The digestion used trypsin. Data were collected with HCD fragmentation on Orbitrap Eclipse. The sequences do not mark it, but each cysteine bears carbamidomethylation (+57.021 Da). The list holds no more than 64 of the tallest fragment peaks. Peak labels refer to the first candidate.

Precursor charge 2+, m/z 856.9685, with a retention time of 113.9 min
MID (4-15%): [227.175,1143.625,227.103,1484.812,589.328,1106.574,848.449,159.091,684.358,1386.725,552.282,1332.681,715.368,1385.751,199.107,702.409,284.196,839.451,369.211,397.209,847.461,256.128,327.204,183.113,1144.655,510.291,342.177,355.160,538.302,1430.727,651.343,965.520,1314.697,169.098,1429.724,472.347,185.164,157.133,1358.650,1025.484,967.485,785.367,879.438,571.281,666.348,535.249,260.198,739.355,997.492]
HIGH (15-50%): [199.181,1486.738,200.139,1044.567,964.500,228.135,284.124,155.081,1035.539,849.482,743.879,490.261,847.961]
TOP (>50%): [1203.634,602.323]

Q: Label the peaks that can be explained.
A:
490.261,y4+
589.328,y5+ +V
702.409,y6+ +L
849.482,y7+ +F
964.500,y8+ +D
1035.539,y9+ +A
1106.574,y10+ +A
1203.634,y11+ +P
602.323,y11++
1332.681,y12+ +E
1429.724,y13+ +P
715.368,y13++
1486.738,y14+ +G
743.879,y14++
227.175,b2+ +LL
284.196,b3+ +G
510.291,b5+ +PE
199.181,a2+
847.961,precursor-H2O++
848.449,precursor-NH3++
155.081,GP internal
169.098,PA internal
199.107,PE-CO internal
227.103,PE internal
284.124,GPE internal
355.160,PAAD internal
397.209,LGPE internal
1430.727,y13+ isotope

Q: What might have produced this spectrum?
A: LLGPEPAADFLVSVER 90%

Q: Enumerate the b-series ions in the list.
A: b2, b3 and b5.

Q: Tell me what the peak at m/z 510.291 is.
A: m/z 510.291 is identified as b5+, representing the first 5 residues (LLGPE), charge 1+.